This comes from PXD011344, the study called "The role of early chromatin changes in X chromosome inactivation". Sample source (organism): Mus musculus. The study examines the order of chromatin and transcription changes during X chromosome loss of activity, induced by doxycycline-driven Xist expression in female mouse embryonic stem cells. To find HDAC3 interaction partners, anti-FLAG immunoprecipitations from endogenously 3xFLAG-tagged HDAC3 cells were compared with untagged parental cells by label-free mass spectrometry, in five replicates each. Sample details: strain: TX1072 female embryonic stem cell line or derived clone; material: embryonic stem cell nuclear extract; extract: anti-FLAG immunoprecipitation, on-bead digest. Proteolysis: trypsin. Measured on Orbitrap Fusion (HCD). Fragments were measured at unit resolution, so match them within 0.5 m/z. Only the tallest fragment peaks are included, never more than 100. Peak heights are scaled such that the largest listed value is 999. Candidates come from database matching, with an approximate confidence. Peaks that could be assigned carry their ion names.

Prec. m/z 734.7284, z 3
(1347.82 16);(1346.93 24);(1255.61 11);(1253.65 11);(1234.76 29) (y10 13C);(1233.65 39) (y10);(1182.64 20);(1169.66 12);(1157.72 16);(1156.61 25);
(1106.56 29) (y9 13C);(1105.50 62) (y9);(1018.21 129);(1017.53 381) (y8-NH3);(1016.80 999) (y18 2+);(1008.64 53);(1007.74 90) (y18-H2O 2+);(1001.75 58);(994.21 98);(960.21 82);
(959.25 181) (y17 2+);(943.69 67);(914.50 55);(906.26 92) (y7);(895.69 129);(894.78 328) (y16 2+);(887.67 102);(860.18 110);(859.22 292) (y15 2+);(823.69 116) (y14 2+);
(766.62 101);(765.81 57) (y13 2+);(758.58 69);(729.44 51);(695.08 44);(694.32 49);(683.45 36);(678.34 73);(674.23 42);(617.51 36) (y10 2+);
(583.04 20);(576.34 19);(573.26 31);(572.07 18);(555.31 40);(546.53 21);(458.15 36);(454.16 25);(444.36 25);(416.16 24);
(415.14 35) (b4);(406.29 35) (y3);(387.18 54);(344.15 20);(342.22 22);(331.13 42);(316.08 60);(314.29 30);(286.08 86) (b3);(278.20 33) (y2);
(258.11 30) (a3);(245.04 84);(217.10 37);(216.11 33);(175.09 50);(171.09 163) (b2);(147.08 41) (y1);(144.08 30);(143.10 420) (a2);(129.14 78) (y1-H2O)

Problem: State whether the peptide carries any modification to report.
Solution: Modifications to report: none.

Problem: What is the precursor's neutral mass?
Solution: By the relation M = (m/z − 1.00728) × 3, M is 2201.163 Da.

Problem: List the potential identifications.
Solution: AVDEAADALLKAKEELEKMK - 0.99

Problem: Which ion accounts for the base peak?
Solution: At m/z 1016.80: y18 2+, corresponding to the last 18 residues (DEAADALLKAKEELEKMK), charge 2+.